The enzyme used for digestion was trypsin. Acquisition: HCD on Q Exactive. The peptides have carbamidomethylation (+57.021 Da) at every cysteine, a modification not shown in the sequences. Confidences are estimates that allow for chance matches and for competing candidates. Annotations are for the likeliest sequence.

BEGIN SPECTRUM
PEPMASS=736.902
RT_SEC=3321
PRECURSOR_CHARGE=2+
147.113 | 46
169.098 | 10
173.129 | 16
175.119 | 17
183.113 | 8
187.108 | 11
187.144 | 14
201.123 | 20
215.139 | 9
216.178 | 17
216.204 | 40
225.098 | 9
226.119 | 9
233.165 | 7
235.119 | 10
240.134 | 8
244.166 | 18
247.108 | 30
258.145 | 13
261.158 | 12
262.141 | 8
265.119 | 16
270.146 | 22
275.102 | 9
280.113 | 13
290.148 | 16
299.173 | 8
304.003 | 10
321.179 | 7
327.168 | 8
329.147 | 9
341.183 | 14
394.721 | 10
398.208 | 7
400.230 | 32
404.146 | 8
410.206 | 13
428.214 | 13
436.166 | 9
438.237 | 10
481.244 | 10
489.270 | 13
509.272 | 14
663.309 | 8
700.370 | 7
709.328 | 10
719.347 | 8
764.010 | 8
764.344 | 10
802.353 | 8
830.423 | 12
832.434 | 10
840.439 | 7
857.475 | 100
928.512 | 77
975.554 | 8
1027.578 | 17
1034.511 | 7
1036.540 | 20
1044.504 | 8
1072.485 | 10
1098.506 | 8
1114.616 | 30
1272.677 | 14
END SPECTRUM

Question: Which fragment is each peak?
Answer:
- y1+ +K, 147.11
- y2+ +N, 261.16
- y4+ +DL, 489.27
- y8+, 857.48
- y9+ +A, 928.51
- y10+ +V, 1027.58
- y11+ +S, 1114.62
- y13+ +SA, 1272.68
- b2+ +VT, 201.12
- y8-NH3+, 840.44
- b2-H2O+, 183.11
- b3-H2O+, 270.15
- b4-H2O+, 341.18
- b5-H2O+, 428.21
- a2+, 173.13
- internal AP, 169.10
- internal SV, 187.11
- internal ASV-H2O, 240.13
- internal ASV, 258.15
- internal APSA, 327.17

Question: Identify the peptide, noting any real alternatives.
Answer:
- VTSASVAPSALDLNK | 99%

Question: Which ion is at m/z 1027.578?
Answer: m/z 1027.578 is assigned as y10+, that is, the last 10 residues (VAPSALDLNK), charge 1+.

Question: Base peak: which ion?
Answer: The m/z 857.475 peak is y8+, meaning the last 8 residues (PSALDLNK), charge 1+.

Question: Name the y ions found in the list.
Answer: y1, y2, y4, y8, y9, y10, y11 and y13.

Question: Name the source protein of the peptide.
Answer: Agrin (AGRN, A0A3Q1LTY7), residues 1006 to 1020.